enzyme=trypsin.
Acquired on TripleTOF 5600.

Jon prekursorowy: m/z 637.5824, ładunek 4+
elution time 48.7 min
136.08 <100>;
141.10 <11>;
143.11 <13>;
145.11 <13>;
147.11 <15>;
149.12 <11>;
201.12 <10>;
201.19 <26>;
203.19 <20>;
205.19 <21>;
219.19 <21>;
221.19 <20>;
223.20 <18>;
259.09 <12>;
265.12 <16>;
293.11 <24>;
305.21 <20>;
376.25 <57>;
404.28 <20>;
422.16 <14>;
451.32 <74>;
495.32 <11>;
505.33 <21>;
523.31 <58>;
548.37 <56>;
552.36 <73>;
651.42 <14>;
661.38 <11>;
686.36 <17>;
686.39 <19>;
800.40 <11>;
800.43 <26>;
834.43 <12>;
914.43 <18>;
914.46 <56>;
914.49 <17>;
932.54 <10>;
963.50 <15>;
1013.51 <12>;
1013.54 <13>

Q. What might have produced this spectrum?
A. {"(itraq8)-AFYNNVLGEYEEYVTK(itraq8)": 0.99}

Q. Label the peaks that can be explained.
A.
| m/z | ion |
|---|---|
| 136.08 | Imm-Y |
| 305.21 | intact tag |
| 376.25 | b1 |
| 451.32 | y1 |
| 495.32 | a2 |
| 523.31 | b2 |
| 552.36 | y2 |
| 651.42 | y3 |
| 686.39 | b3 |
| 800.43 | b4 |
| 914.46 | b5 |
| 1013.54 | b6 |

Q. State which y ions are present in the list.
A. y1, y2 and y3.